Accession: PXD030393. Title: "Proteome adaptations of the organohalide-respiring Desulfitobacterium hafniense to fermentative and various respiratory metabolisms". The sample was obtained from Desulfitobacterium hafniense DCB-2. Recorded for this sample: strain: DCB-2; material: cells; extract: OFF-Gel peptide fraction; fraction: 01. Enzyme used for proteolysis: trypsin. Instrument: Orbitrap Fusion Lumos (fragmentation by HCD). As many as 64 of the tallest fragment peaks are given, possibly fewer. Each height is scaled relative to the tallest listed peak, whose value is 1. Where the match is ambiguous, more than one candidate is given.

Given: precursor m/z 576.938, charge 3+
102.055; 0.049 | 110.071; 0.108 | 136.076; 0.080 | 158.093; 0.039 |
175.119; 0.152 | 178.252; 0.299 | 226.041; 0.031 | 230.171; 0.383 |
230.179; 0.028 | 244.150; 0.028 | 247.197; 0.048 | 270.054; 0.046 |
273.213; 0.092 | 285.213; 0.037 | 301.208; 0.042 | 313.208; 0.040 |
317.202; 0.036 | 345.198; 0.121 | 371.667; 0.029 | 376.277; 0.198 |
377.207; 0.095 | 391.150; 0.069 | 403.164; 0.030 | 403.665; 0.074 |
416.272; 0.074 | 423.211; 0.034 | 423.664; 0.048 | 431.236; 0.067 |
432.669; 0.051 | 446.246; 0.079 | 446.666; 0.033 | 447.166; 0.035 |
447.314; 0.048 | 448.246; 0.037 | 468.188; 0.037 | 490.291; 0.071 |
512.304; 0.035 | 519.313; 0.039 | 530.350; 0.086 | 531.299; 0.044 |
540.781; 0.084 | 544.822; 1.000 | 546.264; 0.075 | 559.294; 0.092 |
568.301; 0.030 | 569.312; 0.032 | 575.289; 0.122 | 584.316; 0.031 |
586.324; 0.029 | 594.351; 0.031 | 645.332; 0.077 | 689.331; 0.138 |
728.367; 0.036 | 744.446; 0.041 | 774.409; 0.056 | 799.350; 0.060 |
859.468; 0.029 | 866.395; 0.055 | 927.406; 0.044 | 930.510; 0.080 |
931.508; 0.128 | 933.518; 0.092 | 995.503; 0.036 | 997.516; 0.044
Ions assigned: 175.119 -> y(1) +R, 431.236 -> y(3) +QQ, 546.264 -> y(4) +D, 645.332 -> y(5) +V, 377.207 -> b(1) +(tmt)-M(ox), 490.291 -> b(2) +L, 866.395 -> b(5) +C(cam)SE, 158.093 -> y(1)-NH3, 728.367 -> y(6)-CH4SO, 586.324 -> b(3)-CH4SO, 102.055 -> immonium E, 230.171 -> intact tag
Peptide: (tmt)-M(ox)LC(cam)SEAM(ox)VDQQR
Certainty: 90%
Molecular formula: C65[13C]4H118N19[15N]O25S3 | Monoisotopic mass: 1727.7844 Da | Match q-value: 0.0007 | Protein match: Replicative DNA helicase (Dhaf_4929, B8G0I7) | Taxon: Desulfitobacterium hafniense